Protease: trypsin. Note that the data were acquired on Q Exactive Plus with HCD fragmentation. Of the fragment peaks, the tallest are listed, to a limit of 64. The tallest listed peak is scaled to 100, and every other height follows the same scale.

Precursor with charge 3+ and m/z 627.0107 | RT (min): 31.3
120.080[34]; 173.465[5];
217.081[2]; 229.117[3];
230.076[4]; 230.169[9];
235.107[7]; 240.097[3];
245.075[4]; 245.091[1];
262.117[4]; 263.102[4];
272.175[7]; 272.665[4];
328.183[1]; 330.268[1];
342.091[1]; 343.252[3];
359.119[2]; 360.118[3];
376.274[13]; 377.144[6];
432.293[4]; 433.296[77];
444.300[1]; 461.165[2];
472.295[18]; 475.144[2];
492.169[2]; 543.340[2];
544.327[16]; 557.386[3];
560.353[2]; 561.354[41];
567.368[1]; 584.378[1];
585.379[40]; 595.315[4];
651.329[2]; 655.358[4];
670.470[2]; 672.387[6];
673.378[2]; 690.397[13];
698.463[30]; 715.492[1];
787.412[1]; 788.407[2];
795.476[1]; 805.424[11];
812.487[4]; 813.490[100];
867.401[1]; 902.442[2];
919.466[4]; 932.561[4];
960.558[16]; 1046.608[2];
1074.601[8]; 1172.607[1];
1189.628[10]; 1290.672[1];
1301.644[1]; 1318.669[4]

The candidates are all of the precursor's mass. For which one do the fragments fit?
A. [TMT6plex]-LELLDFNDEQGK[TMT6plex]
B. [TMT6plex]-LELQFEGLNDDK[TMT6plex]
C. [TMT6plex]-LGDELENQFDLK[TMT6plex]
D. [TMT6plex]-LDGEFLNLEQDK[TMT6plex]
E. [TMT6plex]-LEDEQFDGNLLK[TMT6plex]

Option: A; peptide: [TMT6plex]-LELLDFNDEQGK[TMT6plex].

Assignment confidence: 99%
Peak labels: 376.274 (y1), 433.296 (y2), 561.354 (y3), 690.397 (y4), 805.424 (y5), 919.466 (y6), 343.252 (b1), 472.295 (b2), 585.379 (b3), 698.463 (b4), 813.490 (b5), 960.558 (b6), 1074.601 (b7), 1189.628 (b8), 1318.669 (b9), 543.340 (y3-H2O), 544.327 (y3-NH3), 272.665 (y3-NH3++), 672.387 (y4-H2O), 787.412 (y5-H2O), 902.442 (y6-NH3), 567.368 (b3-H2O), 795.476 (b5-H2O), 1172.607 (b8-NH3), 1301.644 (b9-NH3), 444.300 (a2), 557.386 (a3), 670.470 (a4), 932.561 (a6), 1046.608 (a7), 1290.672 (a9), 217.081 (internal DE-CO), 229.117 (internal LD), 230.076 (internal ND), 235.107 (internal DF-CO), 245.075 (internal DE), 262.117 (internal FN), 263.102 (internal DF), 359.119 (internal NDE), 377.144 (internal DFN), 492.169 (internal DFND), 120.080 (immonium F), 230.169 (tag ion)